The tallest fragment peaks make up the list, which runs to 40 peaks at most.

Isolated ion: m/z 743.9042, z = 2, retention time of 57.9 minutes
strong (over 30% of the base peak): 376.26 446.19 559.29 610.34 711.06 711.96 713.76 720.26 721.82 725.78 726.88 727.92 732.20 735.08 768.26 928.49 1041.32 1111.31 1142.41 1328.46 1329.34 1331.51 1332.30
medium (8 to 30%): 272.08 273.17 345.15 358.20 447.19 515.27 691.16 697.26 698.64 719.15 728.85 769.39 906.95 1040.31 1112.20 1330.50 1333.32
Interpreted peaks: b1 345.15, y1-H2O 358.20, y1 376.26, b2 446.19, b3 559.29, y3 610.34, a4 691.16, y4 711.06, b4 719.15, precursor-H2O(2+) 735.08, y5 768.26, y5 13C 769.39, y6 928.49, b7 1040.31, y7 1041.32, b8 1111.31, b8 13C 1112.20, y8 1142.41
Sequence: [TMT6plex]-DTLC[Carbamidomethyl]GTYAK[TMT6plex] (99%)
Mods: a TMT 6/10/11-plex tag on the N-terminus, carbamidomethylation on C4 and a TMT 6/10/11-plex tag on K9; Elemental formula: C59[13C]8H109N13[15N]2O20S; Calculated mass: 1485.7903 Da; Bonds covered: 8 of 8; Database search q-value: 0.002; From protein: LHFPL tetraspan subfamily member 2 protein (Lhfpl2, Q8BGA2); Species: Mus musculus; Measured neutral mass: 1485.794 Da

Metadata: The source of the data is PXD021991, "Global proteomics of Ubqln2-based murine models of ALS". Organisms in this study: Homo sapiens and Mus musculus. Recorded for this sample: material: hippocampus; tmt channels: Ubqln2 knockout and wild type littermates mixed; method: TMT10-plex SPS-MS3, Orbitrap Fusion; fraction: 6. The proteins were cleaved with trypsin. Method used for fragmentation: CID. Fragments were measured at unit resolution, so match them within 0.5 m/z.